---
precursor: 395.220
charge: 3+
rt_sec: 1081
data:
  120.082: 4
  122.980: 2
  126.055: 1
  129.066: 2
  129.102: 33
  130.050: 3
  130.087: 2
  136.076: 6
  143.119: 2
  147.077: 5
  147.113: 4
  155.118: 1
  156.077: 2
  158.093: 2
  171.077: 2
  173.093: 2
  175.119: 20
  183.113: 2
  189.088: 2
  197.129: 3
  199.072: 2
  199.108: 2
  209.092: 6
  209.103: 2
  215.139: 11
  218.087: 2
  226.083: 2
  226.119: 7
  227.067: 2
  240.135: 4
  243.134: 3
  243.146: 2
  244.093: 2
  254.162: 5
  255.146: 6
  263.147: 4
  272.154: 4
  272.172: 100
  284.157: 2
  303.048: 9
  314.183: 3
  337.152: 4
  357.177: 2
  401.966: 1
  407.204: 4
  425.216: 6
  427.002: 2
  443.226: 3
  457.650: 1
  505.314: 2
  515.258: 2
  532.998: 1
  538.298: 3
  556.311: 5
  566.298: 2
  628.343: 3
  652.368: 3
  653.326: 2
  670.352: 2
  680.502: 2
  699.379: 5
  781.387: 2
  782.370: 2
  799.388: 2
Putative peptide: IENKAIQDPR (0.99)
Molecular formula: C50H86N16O17 | Calculated mass: 1182.6357 Da | Share of listed intensity explained: 54% | From protein: Polymeric immunoglobulin receptor (PIGR, P01833) | Position in protein: 594-603 | Organism: Homo sapiens | Observed mass: 1182.638 Da | Termini: one end was not made by the enzyme
Labelled peaks: y1-NH3 158.093 | y1 175.119 | a2 215.139 | int EN-H2O 226.083 | b2 243.134 | int NK 243.146 | int EN 244.093 | y2-H2O 254.162 | y2-NH3 255.146 | y2 272.172 | int NKA 314.183 | b3 357.177 | int ENKA 443.226 | y4 515.258 | b5-H2O 538.298 | b5 556.311 | y5 628.343 | b6-NH3 652.368 | y6 699.379

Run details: The sample was prepared from Homo sapiens. Human gut organoids were induced to form enteroendocrine cells by transient NEUROG3 expression to map the hormones and peptides these cells secrete. Conditioned media from forskolin-stimulated organoids were split by a 10 kDa filter, and the endogenous peptide filtrate was analysed by LC-MS. Ileal enteroendocrine organoid secretomes are compared with control organoids in triplicate. The sample: material: organoid conditioned medium; treatment: forskolin; dose: 10 µM; time: 24 h secretion after 5 days differentiation; extract: 10 kDa filtrate, endogenous peptides. Proteolytic enzyme: trypsin. The spectra come from Q Exactive HF, and fragmentation was by HCD.